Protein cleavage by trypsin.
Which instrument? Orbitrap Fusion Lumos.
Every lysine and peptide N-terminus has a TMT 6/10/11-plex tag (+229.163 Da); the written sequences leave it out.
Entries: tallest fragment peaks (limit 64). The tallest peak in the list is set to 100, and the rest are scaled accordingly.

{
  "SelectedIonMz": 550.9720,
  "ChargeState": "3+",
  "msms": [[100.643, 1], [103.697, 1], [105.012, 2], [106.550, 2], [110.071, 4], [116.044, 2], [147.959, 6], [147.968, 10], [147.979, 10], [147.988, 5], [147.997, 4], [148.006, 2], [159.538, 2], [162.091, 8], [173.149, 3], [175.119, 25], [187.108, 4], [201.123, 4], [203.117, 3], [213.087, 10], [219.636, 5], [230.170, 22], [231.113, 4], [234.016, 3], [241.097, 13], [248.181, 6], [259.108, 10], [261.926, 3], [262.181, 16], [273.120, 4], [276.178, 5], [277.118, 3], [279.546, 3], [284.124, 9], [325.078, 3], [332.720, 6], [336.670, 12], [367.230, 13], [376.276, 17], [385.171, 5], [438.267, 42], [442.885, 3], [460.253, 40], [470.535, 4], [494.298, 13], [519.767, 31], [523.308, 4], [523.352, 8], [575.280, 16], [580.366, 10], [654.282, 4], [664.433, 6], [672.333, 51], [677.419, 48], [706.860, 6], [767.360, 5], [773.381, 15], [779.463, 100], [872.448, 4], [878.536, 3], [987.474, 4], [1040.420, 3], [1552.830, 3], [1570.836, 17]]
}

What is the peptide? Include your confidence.
HALLDVTPN(+0.98)AVDR (0.99)

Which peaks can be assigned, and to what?
Imm-H (110.071) | y1 (175.119) | internal-VT (201.123) | internal-PN(+0.98) (213.087) | b2^2 (219.636) | whole tag (230.170) | y2-NH3 (273.120) | b3^2 (276.178) | internal-PN(+0.98)A (284.124) | b4^2 (332.720) | y6^2 (336.670) | b1 (367.230) | internal-TPN(+0.98)A (385.171) | b2 (438.267) | y4 (460.253) | a3 (523.352) | y5 (575.280) | b4 (664.433) | y6 (672.333) | y7 (773.381) | b5 (779.463) | y8 (872.448) | b6 (878.536) | y9 (987.474)

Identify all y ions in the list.
y1, y4, y5, y6, y7, y8 and y9.